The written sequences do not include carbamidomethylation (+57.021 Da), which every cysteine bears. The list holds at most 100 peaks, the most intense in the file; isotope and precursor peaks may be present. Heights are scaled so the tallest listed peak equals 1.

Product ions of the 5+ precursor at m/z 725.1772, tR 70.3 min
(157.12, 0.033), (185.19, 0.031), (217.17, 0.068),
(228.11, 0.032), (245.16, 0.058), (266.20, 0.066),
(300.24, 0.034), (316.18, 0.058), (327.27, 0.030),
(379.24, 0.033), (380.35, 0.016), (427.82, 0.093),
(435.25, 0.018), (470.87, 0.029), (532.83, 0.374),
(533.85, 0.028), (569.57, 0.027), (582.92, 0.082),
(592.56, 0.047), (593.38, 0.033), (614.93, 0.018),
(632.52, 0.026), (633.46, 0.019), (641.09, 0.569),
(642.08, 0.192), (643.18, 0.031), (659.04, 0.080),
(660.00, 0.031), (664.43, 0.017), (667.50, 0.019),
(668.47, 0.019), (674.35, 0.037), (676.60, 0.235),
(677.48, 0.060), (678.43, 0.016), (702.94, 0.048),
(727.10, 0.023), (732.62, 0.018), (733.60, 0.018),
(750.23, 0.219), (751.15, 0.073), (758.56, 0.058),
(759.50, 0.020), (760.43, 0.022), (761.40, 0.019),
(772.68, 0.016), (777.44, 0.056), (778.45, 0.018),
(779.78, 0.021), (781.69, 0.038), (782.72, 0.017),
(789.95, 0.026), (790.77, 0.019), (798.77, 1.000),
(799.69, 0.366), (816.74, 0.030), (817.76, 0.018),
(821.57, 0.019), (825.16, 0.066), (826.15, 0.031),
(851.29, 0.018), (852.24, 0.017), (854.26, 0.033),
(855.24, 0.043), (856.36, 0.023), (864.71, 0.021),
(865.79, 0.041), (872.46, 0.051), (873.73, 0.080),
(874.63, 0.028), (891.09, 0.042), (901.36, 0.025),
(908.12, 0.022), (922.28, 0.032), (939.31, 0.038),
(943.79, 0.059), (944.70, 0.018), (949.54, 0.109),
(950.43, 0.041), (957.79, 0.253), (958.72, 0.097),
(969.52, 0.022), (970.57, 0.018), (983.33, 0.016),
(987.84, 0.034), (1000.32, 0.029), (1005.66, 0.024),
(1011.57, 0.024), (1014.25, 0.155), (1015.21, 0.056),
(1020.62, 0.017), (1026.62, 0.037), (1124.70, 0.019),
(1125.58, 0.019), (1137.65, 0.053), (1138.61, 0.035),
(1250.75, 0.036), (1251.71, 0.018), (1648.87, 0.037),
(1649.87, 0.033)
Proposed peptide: LADYTNVPAAHAHGTEPPALPFAPGADRNPAILTR (confidence 99%)
Chemical formula: C162H249N47O48
Theoretical neutral mass: 3620.8488 Da
Precursor error: +0.2 ppm
Matched intensity: 44%
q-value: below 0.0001
Source protein: Formin FRM1 (FRM1, S8F5G6)
Location: 563-597
Protein's organism: Toxoplasma gondii
Observed mass: 3620.850 Da
Order taken from the database: L1-A2, Y4-V7, P8-E16, P18-A19, F22-A23, P24-D27, R28-R35
Matched peaks: b2 = 185.19, b3 = 300.24, y8^2 = 470.87, b17^3 = 582.92, y12^2 = 641.09, y13^2 or b20^3 = 676.60, y14^2 = 750.23, b7 = 777.44, b7 13C = 778.45, y15^2 = 798.77, y18^2 = 939.31, y28^3 = 949.54, b19^2 = 957.79, y19^2 = 987.84, b20^2 = 1014.25, b16 = 1648.87, b16 13C = 1649.87

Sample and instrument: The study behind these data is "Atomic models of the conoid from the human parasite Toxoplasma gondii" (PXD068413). Species of origin: Toxoplasma gondii. The enzyme used for digestion was trypsin. These spectra were measured on Orbitrap Eclipse. MS2 resolution: low (0.5 m/z tolerance).